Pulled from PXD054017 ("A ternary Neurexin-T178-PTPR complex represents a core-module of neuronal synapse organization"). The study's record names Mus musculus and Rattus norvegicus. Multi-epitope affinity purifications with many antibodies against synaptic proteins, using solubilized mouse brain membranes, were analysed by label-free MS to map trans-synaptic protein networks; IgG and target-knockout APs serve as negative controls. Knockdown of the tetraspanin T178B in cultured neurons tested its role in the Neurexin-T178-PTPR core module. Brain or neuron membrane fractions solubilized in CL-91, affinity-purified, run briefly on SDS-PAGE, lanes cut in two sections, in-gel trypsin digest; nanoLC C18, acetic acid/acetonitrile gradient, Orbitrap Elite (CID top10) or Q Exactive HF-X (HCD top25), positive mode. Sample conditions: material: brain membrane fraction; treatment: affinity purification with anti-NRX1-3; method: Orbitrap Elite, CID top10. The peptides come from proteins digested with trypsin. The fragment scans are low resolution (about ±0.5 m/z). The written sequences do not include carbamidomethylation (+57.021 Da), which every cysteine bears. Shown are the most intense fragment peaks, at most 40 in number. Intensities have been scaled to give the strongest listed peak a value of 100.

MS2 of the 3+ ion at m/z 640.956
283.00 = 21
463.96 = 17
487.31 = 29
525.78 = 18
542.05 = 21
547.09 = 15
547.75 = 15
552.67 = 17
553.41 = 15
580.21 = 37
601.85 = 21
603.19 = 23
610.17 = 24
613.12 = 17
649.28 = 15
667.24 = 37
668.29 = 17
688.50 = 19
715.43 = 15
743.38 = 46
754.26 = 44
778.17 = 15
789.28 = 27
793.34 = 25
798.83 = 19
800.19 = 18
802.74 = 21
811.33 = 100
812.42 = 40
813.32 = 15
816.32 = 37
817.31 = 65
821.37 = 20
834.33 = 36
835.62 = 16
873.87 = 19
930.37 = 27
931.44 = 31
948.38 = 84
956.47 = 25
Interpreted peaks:
ion	m/z
y6	580.21
y7 +S	667.24
y8 +S	754.26
y9 +G	811.33
y10 +H	948.38
y11^2+ +R	552.67
b8	817.31
b9^2+ +R	487.31
b15^2+	743.38
b18^2+ +SSS	873.87
y7-18	649.28
y9-18	793.34
y10-18	930.37
b3-18	283.00
b17-18^2+	821.37
a8	789.28
y7 isotope	668.29
y9 isotope	812.42
Matches: {"(fo)-SGQSSRGERHGSSSGSSSR": "likely"}